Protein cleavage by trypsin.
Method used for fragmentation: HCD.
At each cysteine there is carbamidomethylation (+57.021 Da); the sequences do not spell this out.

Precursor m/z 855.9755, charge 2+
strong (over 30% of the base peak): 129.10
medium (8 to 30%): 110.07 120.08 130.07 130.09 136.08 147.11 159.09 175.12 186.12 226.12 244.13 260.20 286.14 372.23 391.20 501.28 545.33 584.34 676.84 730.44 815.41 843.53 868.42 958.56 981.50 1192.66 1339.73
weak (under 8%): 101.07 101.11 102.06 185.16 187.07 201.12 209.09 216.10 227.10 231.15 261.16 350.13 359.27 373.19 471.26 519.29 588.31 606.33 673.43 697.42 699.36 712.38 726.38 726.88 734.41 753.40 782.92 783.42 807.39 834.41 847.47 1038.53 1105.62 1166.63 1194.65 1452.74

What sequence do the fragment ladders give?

Precursor record: m/z 855.9755 | charge 2+ | neutral mass 1709.936 Da.

y series | from C-terminus | start H2O + H+ (19.018):
y1 147.11: +128.09 = K
y2 260.20: +113.09 = L/I
y3 359.27: +99.07 = V
y 545.33: +186.06 = a gap that could be W, or A + D, or E + G
y 673.43: +128.10 = K
y 730.44: +57.01 = G
y 843.53: +113.09 = L/I
y 958.56: +115.03 = D
y 1105.62: +147.06 = F
y 1192.66: +87.04 = S
y 1339.73: +147.07 = F
Whole peptide (MH+) minus the last y ion: 371.21 = a gap of unknown composition

The b series goes from the N-terminus, and its starting value is a proton (1.007):
b2 244.13: +243.12 = a gap that could be D + K, or R + S
b3 372.23: +128.10 = K
b4 519.29: +147.06 = F
b5 606.33: +87.04 = S
b6 753.40: +147.07 = F
b7 868.42: +115.02 = D
b8 981.50: +113.08 = L/I
b9 1038.53: +57.03 = G
b10 1166.63: +128.10 = K

That gives <gap 243.12>KFSFDLGK<gap 186.06>VLK; these steps do not settle the rest. Read L as L or I.

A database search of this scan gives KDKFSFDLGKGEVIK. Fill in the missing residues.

KD weighs 243.122, for the gap of 243.12.
GE weighs 186.064, for the gap of 186.06.
Its calculated mass is 1709.935 Da, and the precursor gives 1709.936.

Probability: 99%
Fragment matches: {"a1": 101.11, "E immonium": 102.06, "F immonium": 120.08, "y1-H2O": 129.10, "y1-NH3": 130.09, "y1": 147.11, "internal-GK": 186.12, "internal-GE": 187.07, "b2-H2O": 226.12, "b2-NH3": 227.10, "b2": 244.13, "y2": 260.20, "internal-DLG": 286.14, "internal-SFD": 350.13, "y3": 359.27, "b3": 372.23, "internal-DKF": 391.20, "b4-H2O": 501.28, "b4": 519.29, "y5": 545.33, "b5-H2O": 588.31, "b5": 606.33, "y6": 673.43, "b12^2+": 676.84, "b13^2+": 726.38, "b13^2+ M+1": 726.88, "y7": 730.44, "y13^2+": 734.41, "b6": 753.40, "b14^2+": 782.92, "y14-NH3^2+": 783.42, "y8": 843.53, "p-NH3^2+": 847.47, "b7": 868.42, "y9": 958.56, "b8": 981.50, "b9": 1038.53, "y10": 1105.62, "b10": 1166.63, "y11": 1192.66, "y12": 1339.73}